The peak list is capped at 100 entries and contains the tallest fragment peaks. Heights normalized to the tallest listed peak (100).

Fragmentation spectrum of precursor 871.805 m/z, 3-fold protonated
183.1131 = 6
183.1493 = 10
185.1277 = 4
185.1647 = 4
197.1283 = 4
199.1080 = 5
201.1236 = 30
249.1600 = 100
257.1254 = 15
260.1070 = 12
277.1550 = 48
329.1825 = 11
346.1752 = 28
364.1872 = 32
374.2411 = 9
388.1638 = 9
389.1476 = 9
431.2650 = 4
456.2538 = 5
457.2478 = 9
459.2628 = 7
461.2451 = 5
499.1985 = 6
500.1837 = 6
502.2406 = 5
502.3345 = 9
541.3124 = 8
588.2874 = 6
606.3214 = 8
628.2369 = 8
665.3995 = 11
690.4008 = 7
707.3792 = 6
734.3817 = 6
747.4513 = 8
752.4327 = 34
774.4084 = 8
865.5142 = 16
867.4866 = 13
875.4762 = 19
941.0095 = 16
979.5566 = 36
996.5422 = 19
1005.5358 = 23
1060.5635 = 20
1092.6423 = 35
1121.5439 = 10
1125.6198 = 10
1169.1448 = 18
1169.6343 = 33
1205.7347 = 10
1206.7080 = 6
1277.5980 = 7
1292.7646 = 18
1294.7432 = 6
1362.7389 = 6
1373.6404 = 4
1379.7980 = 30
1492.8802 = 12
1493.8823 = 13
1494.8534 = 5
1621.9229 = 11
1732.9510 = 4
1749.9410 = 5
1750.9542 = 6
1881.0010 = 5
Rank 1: YLSLQQMQELSSILNLSYKQVK, 99%
PTMs: none
Molecular formula: C117H193N29O36S
Monoisotopic mass: 2612.3884 Da
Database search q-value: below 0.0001
Observed mass: 2612.393 Da
Assigned peaks:
- 183.1131: internal-LS-H2O
- 201.1236: internal-LS
- 249.1600: a2
- 257.1254: internal-QQ
- 260.1070: internal-QM
- 277.1550: b2
- 329.1825: internal-SLQ
- 346.1752: b3-H2O
- 364.1872: b3
- 374.2411: y3
- 388.1638: internal-QQM
- 389.1476: internal-MQE
- 459.2628: b4-H2O
- 502.3345: y4
- 665.3995: y5
- 690.4008: y12++
- 752.4327: y6
- 865.5142: y7
- 875.4762: y15++
- 941.0095: y16++
- 979.5566: y8
- 996.5422: y17-NH3++
- 1060.5635: y18-NH3++
- 1092.6423: y9
- 1121.5439: b9
- 1125.6198: y19++
- 1169.1448: y20++
- 1205.7347: y10
- 1292.7646: y11
- 1379.7980: y12
- 1492.8802: y13
- 1493.8823: y13 isotope
- 1621.9229: y14
- 1732.9510: y15-NH3
- 1881.0010: y16

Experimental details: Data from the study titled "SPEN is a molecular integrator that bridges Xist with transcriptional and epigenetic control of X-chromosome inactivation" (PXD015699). Sample: Mus musculus. Experimental condition: material: nuclear extract; extract: GFP-trap immunoprecipitate. Proteins were digested with trypsin. Acquired on Q Exactive HF-X with HCD.